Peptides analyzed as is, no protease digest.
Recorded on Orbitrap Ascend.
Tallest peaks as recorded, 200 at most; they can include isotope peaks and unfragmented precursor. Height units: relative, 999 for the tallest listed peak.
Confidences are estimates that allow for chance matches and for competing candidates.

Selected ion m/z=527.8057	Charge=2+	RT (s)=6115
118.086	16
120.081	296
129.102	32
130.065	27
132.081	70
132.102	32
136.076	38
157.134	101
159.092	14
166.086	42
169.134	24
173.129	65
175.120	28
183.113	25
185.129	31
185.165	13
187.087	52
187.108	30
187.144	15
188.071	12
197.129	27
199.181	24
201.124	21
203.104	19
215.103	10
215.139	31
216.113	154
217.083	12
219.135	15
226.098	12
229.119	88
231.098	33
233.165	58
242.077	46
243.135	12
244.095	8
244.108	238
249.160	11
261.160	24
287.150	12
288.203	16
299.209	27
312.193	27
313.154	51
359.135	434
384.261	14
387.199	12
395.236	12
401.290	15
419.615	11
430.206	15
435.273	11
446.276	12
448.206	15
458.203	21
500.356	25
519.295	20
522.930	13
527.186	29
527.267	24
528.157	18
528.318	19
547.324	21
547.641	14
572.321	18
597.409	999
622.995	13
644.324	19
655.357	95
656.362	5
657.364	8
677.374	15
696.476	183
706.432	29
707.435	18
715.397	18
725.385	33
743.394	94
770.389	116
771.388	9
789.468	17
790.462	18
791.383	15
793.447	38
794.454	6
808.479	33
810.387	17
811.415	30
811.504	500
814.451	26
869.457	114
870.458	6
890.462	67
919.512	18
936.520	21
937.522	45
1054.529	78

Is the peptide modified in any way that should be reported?
None.

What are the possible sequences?
GWDVPVILR [confident]

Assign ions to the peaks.
| m/z | ion |
|---|---|
| 159.092 | Imm-W |
| 169.134 | int. VP-CO |
| 175.120 | y1 |
| 187.108 | int. DV-CO |
| 197.129 | int. VP |
| 215.103 | int. DV |
| 216.113 | a2 |
| 226.098 | b2-H2O |
| 244.108 | b2 |
| 288.203 | y2 |
| 299.209 | y5^2 |
| 359.135 | b3 |
| 384.261 | y3-NH3 |
| 401.290 | y3 |
| 430.206 | a4 |
| 458.203 | b4 |
| 500.356 | y4 |
| 519.295 | precursor-NH3^2 |
| 597.409 | y5 |
| 696.476 | y6 |
| 811.504 | y7 |